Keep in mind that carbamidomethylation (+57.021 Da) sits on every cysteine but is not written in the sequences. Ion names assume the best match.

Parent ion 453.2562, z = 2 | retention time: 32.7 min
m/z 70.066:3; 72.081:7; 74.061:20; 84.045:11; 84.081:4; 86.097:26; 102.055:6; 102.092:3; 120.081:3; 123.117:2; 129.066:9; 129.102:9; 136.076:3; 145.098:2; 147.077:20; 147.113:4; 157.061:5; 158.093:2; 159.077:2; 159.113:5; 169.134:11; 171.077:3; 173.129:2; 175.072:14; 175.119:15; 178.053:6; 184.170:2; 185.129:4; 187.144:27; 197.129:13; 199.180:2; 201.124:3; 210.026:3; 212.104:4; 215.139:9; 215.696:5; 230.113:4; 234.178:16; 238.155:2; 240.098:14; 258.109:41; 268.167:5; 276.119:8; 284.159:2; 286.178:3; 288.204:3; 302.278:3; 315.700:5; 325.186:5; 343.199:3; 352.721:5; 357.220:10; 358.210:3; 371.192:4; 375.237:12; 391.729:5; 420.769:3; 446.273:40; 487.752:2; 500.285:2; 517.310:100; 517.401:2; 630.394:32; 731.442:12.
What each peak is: 74.061 is T immonium | 86.097 is L/I immonium | 147.077 is a2 | 157.061 is b2-H2O | 158.093 is y1-NH3 | 159.077 is AS internal | 173.129 is SI-CO internal | 175.072 is b2 | 175.119 is y1 | 185.129 is LA internal | 187.144 is TL-CO internal | 197.129 is TL-H2O internal | 201.124 is SI internal | 212.104 is AAS-H2O internal | 215.139 is TL internal | 230.113 is AAS internal | 258.109 is b3-H2O | 268.167 is TLA-H2O internal | 276.119 is b3 | 286.178 is TLA internal | 288.204 is y2 | 315.700 is y6^2 | 343.199 is LAAS internal | 358.210 is y3-NH3 | 371.192 is b4-H2O | 375.237 is y3 | 446.273 is y4 | 500.285 is y5-NH3 | 517.310 is y5 | 630.394 is y6 | 731.442 is y7
Suggested sequence: SSTLAASIR [99%]
Monoisotopic mass: 904.4978 Da; Mass error: +0.1 ppm; Matched intensity: 72%; From protein: Histone H2A (Esi_0014_0160, D8LEZ8); Taxon: Ectocarpus siliculosus; Observed mass: 904.498 Da; Stretches of unproven order: none

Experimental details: The sample analysed here came from Ectocarpus siliculosus. Experimental condition: strain: Ec32; material: histones from isolated nuclei; extract: acid-extracted histones, SDS-PAGE gel band, protease digest. Proteins were proteolysed with trypsin. The fragmentation method was HCD, and the measurements were made on Q Exactive HF-X.